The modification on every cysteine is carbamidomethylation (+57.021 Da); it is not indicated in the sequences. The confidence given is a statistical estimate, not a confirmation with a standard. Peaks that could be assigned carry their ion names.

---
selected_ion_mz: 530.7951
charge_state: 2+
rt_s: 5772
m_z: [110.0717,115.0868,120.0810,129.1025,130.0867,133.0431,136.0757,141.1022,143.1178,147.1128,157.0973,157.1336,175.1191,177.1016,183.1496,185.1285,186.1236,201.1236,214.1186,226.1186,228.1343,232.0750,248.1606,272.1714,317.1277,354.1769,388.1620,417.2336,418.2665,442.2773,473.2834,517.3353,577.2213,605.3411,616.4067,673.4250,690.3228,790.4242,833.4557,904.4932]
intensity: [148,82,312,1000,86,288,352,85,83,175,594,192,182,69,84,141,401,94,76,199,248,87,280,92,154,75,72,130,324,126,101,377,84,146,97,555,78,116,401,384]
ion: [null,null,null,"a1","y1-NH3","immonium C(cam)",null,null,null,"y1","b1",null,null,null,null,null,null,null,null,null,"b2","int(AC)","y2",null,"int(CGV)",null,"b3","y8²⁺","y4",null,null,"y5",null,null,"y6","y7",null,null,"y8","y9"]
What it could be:
1) (carb)-LACGVVGITK [highly likely, 90%]
Modified residues: carbamylation on the N-terminus
Molecular formula: C45H81N13O14S
Error: +0.9 ppm
Intensity explained: 61%
Bond coverage: 8 of 9
Protein: Superoxide dismutase [Cu-Zn] (A0A076G467)
Location: 143-152
Species: Tenebrio molitor
Precursor neutral mass: 1059.576 Da
Residues the ladder does not order: G7-I8

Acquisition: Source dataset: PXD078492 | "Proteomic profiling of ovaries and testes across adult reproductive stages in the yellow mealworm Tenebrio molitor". This sample is of Tenebrio molitor origin. Experimental condition: material: ovary; time: 1 days post-eclosion. Digestion enzyme: trypsin. Spectra from Q Exactive HF, fragmentation method HCD.